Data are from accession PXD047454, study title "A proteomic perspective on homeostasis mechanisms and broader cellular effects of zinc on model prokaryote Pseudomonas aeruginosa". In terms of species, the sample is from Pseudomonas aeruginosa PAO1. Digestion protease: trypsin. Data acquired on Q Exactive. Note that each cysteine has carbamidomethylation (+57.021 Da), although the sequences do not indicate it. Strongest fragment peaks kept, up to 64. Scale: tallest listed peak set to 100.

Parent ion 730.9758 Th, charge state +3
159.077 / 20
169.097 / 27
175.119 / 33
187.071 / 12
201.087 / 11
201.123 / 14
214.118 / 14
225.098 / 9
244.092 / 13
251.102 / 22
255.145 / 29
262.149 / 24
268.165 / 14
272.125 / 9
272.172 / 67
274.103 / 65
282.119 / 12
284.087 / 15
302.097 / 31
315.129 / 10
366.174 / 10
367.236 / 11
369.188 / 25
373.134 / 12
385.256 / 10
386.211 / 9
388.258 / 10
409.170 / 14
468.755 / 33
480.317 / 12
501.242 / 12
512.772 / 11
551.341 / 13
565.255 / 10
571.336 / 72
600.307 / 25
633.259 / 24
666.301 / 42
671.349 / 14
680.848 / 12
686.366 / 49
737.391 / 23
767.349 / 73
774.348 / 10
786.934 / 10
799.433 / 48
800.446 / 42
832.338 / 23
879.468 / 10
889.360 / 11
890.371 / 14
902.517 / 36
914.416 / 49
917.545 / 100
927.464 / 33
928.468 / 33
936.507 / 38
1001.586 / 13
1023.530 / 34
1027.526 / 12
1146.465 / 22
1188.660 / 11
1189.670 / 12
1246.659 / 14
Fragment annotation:
| m/z | ion |
|---|---|
| 175.119 | y1 |
| 262.149 | y2 |
| 565.255 | y5 |
| 666.301 | y6 |
| 767.349 | y7 |
| 914.416 | y8 |
| 282.119 | b3 |
| 832.338 | b7 |
| 1146.465 | b10 |
Potential peptides:
  SGHWSNYAENMFTTSSESR (99%)
PTMs: none
Chemical formula: C92H131N27O34S
Error: -0.8 ppm
Explained intensity: 19%
Backbone bonds with an ion: 9 of 18
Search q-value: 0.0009
Species: Pseudomonas aeruginosa
Precursor neutral mass: 2189.906 Da
Order not shown by the fragments: S1-H3, W4-Y7, A8-N10, S15-E17